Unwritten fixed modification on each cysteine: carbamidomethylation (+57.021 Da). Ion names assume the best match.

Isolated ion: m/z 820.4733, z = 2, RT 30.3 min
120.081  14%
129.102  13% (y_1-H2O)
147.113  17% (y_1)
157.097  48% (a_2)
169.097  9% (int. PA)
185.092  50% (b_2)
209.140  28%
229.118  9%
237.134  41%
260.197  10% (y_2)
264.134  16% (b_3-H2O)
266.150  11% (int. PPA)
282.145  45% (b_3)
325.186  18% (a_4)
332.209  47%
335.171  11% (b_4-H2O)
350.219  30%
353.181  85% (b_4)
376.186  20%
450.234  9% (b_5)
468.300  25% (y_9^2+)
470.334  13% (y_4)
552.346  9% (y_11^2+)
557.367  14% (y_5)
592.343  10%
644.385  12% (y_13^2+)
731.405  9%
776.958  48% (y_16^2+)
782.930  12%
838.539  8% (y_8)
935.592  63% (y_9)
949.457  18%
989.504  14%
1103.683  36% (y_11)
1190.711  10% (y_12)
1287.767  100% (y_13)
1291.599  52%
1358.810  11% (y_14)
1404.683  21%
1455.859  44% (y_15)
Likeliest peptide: SPPAPSPAPPAISPIIK
Confidence: 0.99
Intensity explained: 69%
Protein: Cdc42 effector protein 1 (CDC42EP1, Q00587)
Protein's organism: Homo sapiens
Precursor neutral mass: 1638.932 Da
Residues whose order the peaks leave open: P7-A8, P10-I12, P14-I15

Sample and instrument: Sample source (organism): Homo sapiens. Experimental condition: run type: fraction series; strain: Hep3B; material: cells; health: hepatocellular carcinoma; method: Q Exactive, data-dependent LC-MS/MS; fraction: fraction 8. Dissociation method: HCD.